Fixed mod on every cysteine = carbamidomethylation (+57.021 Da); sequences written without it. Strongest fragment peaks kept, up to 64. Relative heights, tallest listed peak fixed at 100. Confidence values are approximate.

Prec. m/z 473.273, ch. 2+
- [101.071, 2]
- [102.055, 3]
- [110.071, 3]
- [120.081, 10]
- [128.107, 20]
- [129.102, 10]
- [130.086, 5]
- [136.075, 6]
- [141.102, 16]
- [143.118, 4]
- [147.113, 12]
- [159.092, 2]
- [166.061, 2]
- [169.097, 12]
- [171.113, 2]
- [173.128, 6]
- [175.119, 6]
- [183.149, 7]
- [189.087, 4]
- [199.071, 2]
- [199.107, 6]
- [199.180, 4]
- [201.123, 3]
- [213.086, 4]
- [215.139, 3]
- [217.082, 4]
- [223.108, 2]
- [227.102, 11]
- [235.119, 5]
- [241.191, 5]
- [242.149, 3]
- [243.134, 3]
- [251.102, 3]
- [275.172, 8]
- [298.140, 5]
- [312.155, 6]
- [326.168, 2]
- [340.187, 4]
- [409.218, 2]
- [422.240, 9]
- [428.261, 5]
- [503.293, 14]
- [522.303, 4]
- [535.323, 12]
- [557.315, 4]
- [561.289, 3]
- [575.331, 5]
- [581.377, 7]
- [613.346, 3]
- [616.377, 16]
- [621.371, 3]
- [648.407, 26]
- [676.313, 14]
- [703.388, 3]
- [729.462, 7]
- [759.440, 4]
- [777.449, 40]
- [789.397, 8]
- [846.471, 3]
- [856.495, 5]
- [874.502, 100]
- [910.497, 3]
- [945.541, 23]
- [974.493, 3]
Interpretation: APELLFGAK (0.99)
Calculated monoisotopic mass: 944.5331 Da; Share of listed intensity explained: 61%; Cleavages seen: 7 of 8; Measured neutral mass: 944.531 Da; Order taken from the database: G7-A8
Peak assignments:
- [101.071, 2] [?]
- [102.055, 3] [immonium E]
- [110.071, 3] [?]
- [120.081, 10] [immonium F]
- [128.107, 20] [?]
- [129.102, 10] [y1-H2O]
- [130.086, 5] [y1-NH3]
- [136.075, 6] [?]
- [141.102, 16] [a2]
- [143.118, 4] [?]
- [147.113, 12] [y1]
- [159.092, 2] [?]
- [166.061, 2] [?]
- [169.097, 12] [b2]
- [171.113, 2] [?]
- [173.128, 6] [?]
- [175.119, 6] [?]
- [183.149, 7] [?]
- [189.087, 4] [?]
- [199.071, 2] [?]
- [199.107, 6] [int PE-CO]
- [199.180, 4] [?]
- [201.123, 3] [y2-NH3]
- [213.086, 4] [?]
- [215.139, 3] [int EL-CO]
- [217.082, 4] [?]
- [223.108, 2] [?]
- [227.102, 11] [int PE]
- [235.119, 5] [?]
- [241.191, 5] [?]
- [242.149, 3] [?]
- [243.134, 3] [int EL]
- [251.102, 3] [?]
- [275.172, 8] [y3]
- [298.140, 5] [b3]
- [312.155, 6] [?]
- [326.168, 2] [?]
- [340.187, 4] [int PEL]
- [409.218, 2] [?]
- [422.240, 9] [y4]
- [428.261, 5] [?]
- [503.293, 14] [?]
- [522.303, 4] [?]
- [535.323, 12] [y5]
- [557.315, 4] [?]
- [561.289, 3] [?]
- [575.331, 5] [?]
- [581.377, 7] [?]
- [613.346, 3] [?]
- [616.377, 16] [?]
- [621.371, 3] [?]
- [648.407, 26] [y6]
- [676.313, 14] [?]
- [703.388, 3] [?]
- [729.462, 7] [?]
- [759.440, 4] [y7-H2O]
- [777.449, 40] [y7]
- [789.397, 8] [?]
- [846.471, 3] [?]
- [856.495, 5] [y8-H2O]
- [874.502, 100] [y8]
- [910.497, 3] [?]
- [945.541, 23] [p]
- [974.493, 3] [?]

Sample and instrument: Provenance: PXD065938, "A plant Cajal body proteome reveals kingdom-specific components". Sample species: Nicotiana benthamiana. Experimental condition: material: leaf nuclear fractions and isolated Cajal bodies; extract: fluorescence-activated sorted nuclei and particles, crosslink reversed; method: label-free, Orbitrap Exploris 480, top20 HCD; pooled peak list. For digestion, trypsin was used. Processing: isotope clusters collapsed and converted to charge 1; other peaks left as measured.